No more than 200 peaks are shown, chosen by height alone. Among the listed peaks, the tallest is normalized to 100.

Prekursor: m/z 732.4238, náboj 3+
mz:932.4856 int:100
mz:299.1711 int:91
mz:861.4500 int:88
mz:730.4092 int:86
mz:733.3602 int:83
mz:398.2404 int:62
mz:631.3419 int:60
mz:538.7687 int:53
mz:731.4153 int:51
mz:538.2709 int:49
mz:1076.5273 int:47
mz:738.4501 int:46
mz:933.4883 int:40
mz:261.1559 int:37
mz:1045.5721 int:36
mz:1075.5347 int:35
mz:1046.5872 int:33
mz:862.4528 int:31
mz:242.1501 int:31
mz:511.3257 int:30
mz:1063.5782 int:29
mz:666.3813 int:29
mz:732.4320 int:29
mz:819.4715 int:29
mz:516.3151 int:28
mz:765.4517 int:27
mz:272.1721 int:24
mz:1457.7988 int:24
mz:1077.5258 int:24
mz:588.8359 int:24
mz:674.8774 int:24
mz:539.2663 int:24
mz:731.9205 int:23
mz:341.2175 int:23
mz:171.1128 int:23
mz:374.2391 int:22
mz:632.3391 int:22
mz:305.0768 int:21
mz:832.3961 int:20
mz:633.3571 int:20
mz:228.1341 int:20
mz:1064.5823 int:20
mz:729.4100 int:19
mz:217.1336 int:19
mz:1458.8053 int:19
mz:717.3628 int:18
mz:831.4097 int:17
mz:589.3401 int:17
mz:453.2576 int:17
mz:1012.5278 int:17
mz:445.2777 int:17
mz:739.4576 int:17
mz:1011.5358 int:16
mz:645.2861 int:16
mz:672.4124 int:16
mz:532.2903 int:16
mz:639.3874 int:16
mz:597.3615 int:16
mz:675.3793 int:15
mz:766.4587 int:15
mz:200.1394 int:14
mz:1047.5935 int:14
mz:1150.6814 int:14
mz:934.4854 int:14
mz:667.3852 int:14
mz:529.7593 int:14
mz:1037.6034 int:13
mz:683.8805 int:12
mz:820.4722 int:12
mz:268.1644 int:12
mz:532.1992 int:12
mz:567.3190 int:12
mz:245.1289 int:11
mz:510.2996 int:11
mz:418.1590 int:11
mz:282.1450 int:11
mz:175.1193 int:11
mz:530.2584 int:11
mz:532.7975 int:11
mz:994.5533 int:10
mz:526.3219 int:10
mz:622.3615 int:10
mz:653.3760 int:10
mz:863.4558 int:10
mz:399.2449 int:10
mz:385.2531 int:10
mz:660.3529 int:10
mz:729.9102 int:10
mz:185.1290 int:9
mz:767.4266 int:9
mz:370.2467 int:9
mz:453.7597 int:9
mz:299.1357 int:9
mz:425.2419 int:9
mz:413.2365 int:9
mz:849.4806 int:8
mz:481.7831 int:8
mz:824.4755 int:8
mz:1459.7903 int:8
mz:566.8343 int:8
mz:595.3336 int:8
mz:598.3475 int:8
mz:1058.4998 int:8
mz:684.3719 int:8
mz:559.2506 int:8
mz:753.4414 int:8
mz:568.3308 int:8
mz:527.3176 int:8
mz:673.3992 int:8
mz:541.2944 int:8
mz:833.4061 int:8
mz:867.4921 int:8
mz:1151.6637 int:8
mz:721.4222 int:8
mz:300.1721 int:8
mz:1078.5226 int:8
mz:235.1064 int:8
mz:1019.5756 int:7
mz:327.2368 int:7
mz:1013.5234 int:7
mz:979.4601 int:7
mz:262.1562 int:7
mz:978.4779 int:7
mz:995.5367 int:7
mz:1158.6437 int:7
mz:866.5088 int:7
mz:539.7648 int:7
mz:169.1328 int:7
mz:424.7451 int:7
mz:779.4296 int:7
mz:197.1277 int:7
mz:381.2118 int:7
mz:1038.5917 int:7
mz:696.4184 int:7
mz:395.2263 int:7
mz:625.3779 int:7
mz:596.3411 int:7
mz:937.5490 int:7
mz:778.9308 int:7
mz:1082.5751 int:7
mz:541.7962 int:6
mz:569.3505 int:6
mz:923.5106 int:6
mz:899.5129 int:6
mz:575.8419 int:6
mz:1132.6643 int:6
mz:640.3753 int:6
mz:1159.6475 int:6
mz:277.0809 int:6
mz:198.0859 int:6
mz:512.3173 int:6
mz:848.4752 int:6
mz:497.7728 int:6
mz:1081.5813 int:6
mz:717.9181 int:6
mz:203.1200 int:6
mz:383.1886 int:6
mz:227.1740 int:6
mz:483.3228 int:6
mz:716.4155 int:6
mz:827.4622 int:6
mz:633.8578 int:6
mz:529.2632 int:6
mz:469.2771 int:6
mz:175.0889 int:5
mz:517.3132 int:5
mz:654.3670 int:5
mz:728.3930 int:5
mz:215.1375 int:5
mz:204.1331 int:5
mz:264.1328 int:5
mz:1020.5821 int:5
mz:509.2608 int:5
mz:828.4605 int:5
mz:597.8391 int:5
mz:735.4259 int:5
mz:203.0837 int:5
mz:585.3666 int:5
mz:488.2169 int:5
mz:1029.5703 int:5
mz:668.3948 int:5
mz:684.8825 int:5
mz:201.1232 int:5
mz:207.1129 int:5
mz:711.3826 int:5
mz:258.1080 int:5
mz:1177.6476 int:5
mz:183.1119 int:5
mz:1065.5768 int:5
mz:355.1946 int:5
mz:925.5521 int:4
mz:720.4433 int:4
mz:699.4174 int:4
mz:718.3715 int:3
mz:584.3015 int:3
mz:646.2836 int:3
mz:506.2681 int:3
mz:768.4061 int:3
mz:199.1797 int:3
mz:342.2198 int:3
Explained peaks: {"204.13": "y(2)", "261.16": "y(3)", "374.24": "y(4)", "445.28": "y(5)", "516.32": "y(6)", "631.34": "y(7)", "730.41": "y(8)", "861.45": "y(9)", "932.49": "y(10)", "1045.57": "y(11)", "1158.64": "y(12)", "1457.80": "y(15)", "729.41": "y(15)^2", "778.93": "y(16)^2", "899.51": "y(18)^2", "171.11": "b(2)", "299.17": "b(3)", "398.24": "b(4)", "511.33": "b(5)", "639.39": "b(6)", "738.45": "b(7)", "1037.60": "b(10)", "1150.68": "b(11)", "282.15": "b(3)-NH3", "381.21": "b(4)-NH3", "622.36": "b(6)-NH3", "720.44": "b(7)-H2O", "721.42": "b(7)-NH3", "1132.66": "b(11)-H2O", "370.25": "a(4)", "169.13": "int(VP-CO)", "175.09": "int(AM-CO)", "185.13": "int(LA)", "197.13": "int(VP)", "199.18": "int(LL-CO)", "200.14": "int(QV-CO)", "203.08": "int(AM)", "215.14": "int(TL)", "227.17": "int(LL)", "228.13": "int(QV)", "242.15": "int(IQ)", "258.11": "int(DAA)", "341.22": "int(IQV)", "413.24": "int(PTTL)", "469.28": "int(QVIQ)", "526.32": "int(PTTLL)", "597.36": "int(PTTLLA)", "262.16": "y(3) iso1", "300.17": "b(3) iso1", "342.22": "int(IQV) iso1", "399.24": "b(4) iso1", "729.91": "y(15)^2 iso1", "731.42": "y(8) iso1", "739.46": "b(7) iso1", "779.43": "y(16)^2 iso1", "862.45": "y(9) iso1", "863.46": "y(9) iso2", "933.49": "y(10) iso1", "934.49": "y(10) iso2", "1159.65": "y(12) iso1", "1458.81": "y(15) iso1"}
ID: GIQVIQVPTTLLAMVDAAIGGK
Confidence: almost certain
Chemical formula: C98H171N25O29S; Calculated mass: 2194.2395 Da; Bond coverage: 17 of 21; Measured neutral mass: 2194.250 Da; Residues whose order the peaks leave open: G1-I2, P8-T10, G21-K22

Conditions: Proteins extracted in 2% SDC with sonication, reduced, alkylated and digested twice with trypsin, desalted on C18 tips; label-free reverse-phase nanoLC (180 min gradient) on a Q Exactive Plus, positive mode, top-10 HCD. Sample details: organism: Synechococcus; treatment: cyanophage infection. The proteins had been digested by trypsin. Fragmentation method: HCD.